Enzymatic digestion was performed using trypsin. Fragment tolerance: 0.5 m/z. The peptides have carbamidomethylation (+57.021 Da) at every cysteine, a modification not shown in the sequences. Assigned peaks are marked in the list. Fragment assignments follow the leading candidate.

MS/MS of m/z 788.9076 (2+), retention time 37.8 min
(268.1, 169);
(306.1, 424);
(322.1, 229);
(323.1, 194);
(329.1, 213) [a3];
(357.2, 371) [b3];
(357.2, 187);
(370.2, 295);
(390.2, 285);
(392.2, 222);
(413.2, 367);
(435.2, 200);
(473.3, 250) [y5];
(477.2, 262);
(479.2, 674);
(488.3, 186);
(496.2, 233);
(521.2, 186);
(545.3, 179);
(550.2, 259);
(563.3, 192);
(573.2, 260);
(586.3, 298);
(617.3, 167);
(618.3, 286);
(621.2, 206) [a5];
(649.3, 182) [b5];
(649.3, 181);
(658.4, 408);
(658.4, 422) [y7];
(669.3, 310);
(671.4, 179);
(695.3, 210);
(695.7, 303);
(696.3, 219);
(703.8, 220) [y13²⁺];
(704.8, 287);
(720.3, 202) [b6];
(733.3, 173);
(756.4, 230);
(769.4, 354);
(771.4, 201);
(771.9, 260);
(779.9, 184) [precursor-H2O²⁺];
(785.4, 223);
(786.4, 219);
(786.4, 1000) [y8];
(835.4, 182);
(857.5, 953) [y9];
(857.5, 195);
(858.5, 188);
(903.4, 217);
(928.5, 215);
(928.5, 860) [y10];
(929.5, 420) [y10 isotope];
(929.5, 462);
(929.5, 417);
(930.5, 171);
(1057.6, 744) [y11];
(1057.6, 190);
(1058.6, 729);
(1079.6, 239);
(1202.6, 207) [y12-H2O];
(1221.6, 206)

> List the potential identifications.
GIWYEAAQNAGIGVK, near certain, 99%

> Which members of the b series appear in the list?
b3, b5 and b6.

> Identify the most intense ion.
The peak at m/z 786.4 is the ion y8, which here means the last 8 residues (QNAGIGVK), charge 1+.

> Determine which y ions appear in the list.
y5, y7, y8, y9, y10, y11 and y13.

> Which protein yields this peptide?
Chloroplast light-harvesting complex I protein (Lhca4, A8HPC1), residues 156 to 170.